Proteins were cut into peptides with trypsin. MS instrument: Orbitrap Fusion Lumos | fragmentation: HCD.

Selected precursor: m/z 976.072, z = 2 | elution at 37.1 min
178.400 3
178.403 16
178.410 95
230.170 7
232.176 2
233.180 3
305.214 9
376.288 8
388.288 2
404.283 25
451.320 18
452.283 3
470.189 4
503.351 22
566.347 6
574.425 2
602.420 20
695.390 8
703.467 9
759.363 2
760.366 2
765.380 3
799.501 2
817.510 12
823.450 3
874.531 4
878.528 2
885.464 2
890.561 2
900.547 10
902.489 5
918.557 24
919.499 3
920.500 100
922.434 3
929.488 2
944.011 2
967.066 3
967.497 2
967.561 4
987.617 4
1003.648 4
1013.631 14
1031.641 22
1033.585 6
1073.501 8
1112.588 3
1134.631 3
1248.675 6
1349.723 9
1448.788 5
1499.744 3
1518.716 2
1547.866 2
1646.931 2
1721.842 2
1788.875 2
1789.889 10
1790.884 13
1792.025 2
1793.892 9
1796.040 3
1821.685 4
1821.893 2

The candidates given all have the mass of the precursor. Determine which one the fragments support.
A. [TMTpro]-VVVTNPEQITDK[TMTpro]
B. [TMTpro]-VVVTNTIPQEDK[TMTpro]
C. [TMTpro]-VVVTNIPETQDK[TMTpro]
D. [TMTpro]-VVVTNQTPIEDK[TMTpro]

B

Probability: 0.99
Fragment assignments:
305.21  tag ion
376.29  a1
404.28  b1
451.32  y1
470.19  internal PQED
503.35  b2
566.35  y2
574.43  a3
602.42  b3
695.39  y3
703.47  b4
799.50  b5-H2O
817.51  b5
823.45  y4
890.56  a6
900.55  b6-H2O
902.49  y5-H2O
918.56  b6
920.50  y5
967.07  precursor-H2O++
967.56  precursor-NH3++
1003.65  a7
1013.63  b7-H2O
1031.64  b7
1033.59  y6
1134.63  y7
1248.68  y8
1349.72  y9
1448.79  y10
1547.87  y11